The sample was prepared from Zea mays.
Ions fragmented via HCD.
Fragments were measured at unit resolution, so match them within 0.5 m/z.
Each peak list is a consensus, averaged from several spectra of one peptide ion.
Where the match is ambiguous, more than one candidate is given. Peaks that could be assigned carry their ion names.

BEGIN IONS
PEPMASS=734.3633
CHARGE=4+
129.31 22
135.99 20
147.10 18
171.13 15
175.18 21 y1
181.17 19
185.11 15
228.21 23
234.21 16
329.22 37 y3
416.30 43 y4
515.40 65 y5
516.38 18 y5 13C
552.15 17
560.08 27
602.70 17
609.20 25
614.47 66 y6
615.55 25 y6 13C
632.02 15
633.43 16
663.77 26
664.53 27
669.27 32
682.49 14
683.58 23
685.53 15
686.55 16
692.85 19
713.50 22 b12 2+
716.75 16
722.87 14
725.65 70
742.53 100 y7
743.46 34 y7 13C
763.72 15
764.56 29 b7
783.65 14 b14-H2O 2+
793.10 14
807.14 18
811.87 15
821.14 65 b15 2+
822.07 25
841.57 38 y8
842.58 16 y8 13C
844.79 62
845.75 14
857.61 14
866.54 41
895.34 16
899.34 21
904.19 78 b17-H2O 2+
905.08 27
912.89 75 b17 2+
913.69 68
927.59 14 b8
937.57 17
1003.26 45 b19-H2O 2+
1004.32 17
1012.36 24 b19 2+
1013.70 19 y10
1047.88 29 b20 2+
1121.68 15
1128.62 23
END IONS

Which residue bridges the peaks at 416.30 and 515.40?
Spacing 99.10 -> valine (V), residue mass 99.07.

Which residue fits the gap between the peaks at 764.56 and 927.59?
A gap of 163.03 fits tyrosine (Y), residue mass 163.06.

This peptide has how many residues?
Number of residues: 28.

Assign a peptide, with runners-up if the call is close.
ASAHLHFYM[+15.9949]HDVTGGPSPTAVQVVSGPR (99%)

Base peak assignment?
Peak at m/z 742.53, assigned y7: the last 7 residues (QVVSGPR), charge 1+.

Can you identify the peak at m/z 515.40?
The m/z 515.40 peak is y5, meaning the last 5 residues (VSGPR), charge 1+.

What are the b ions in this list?
b7, b8, b12, b15, b17, b19 and b20.

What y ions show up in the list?
y1, y3, y4, y5, y6, y7, y8 and y10.